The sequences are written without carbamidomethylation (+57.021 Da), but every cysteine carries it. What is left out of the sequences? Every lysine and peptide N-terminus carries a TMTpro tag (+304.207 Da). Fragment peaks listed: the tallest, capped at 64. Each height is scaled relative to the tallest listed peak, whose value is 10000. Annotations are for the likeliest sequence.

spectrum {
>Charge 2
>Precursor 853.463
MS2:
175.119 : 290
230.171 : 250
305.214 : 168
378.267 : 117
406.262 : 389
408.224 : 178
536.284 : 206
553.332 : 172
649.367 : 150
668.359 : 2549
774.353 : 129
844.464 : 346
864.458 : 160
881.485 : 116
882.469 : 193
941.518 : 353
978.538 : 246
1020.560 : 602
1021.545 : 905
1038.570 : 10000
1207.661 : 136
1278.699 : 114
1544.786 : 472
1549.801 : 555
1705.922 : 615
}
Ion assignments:
175.119  y1
305.214  tag ion
378.267  a1
406.262  b1
408.224  PPGGV internal
536.284  PPGGVQ internal
553.332  b2
668.359  b3
844.464  y8
941.518  y9
1020.560  y10-H2O
1021.545  y10-NH3
1038.570  y10
1705.922  precursor
Best candidate: TFDPPGGVQLSQR
Estimated probability: 99%
Modified residues: only the fixed ones
Molecular formula: C69[13C]7H121N19[15N]2O23
From protein: Xin actin-binding repeat-containing protein 1 (XIRP1, Q702N8)
Organism: Homo sapiens
Measured neutral mass: 1704.911 Da
Order not fixed by the main ion series: G6-Q12

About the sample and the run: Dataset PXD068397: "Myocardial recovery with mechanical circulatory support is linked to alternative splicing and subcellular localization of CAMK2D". Taxonomy: Homo sapiens. Heart tissue reduced/alkylated (TCEP, chloroacetamide), SP3 Lys-C/trypsin digestion, TiO2 then Fe-NTA phosphopeptide enrichment, TMTpro labelling, high-pH reversed-phase fractionation into 12 fractions, nanoLC C18 on Q Exactive HF-X, DDA top15 HCD. The peptides result from digestion with trypsin. Tandem mass spectra were obtained on Q Exactive HF-X. Fragments with a clear isotope pattern were recalculated as singly charged ions.